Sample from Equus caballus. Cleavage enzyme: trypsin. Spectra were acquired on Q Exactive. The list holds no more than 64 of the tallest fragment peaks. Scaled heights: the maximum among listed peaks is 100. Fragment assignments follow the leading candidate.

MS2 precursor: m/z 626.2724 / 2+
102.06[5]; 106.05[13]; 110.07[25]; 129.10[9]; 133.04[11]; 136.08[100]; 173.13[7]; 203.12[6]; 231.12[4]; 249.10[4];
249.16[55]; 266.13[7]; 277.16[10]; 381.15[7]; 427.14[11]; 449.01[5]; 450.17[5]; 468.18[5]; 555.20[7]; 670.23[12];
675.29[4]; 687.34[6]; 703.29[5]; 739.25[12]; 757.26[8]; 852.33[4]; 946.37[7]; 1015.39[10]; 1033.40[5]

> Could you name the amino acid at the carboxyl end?
The residue is serine (S).

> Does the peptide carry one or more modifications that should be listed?
Yes, it is modified: carbamidomethylation on C3.

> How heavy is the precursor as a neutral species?
The neutral mass is 1250.530 Da, from (m/z − 1.00728) × 2.

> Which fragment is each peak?
y1 = 106.05 | b2 = 277.16 | b5 = 703.29 | b7 = 946.37 | b8 = 1033.40 | b8-18 = 1015.39 | a2 = 249.16 | a5 = 675.29 | HQ internal = 266.13 | HQD internal = 381.15 | C(cam)EH internal = 427.14 | HQDS internal = 468.18 | C(cam)EHQ internal = 555.20 | imm. E = 102.06 | imm. H = 110.07 | imm. C(cam) = 133.04 | imm. Y = 136.08

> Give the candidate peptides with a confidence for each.
1. YIC(cam)EHQDSIS | 0.99